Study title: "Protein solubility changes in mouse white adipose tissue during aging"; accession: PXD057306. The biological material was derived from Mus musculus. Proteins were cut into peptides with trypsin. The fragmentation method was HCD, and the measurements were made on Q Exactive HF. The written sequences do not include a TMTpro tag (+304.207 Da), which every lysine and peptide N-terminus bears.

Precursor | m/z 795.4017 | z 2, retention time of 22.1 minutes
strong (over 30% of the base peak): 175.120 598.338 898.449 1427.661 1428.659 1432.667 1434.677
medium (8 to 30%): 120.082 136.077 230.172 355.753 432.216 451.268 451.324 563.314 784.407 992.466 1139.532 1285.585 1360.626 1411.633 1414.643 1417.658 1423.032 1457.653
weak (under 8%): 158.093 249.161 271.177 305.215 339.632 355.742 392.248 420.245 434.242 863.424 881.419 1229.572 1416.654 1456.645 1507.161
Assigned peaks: 175.12 (y1), 451.27 (y3), 598.34 (y4), 784.41 (y6), 898.45 (y7), 392.25 (b1), 563.31 (b3), 863.42 (b6), 992.47 (b7), 1139.53 (b8), 158.09 (y1-NH3), 271.18 (y2-NH3), 434.24 (y3-NH3), 881.42 (y7-NH3), 1285.59 (b9-NH3), 120.08 (Imm-F), 136.08 (Imm-Y), 305.22 (cleaved tag)
Rank 1: SGNENGEFYLR
Certainty: 99%
Could also be: none found
Precursor error: +5.2 ppm; Backbone bonds with an ion: 8 of 10; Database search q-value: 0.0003; Source protein: EGF-containing fibulin-like extracellular matrix protein 1 (Efemp1, Q8BPB5); Protein's organism: Mus musculus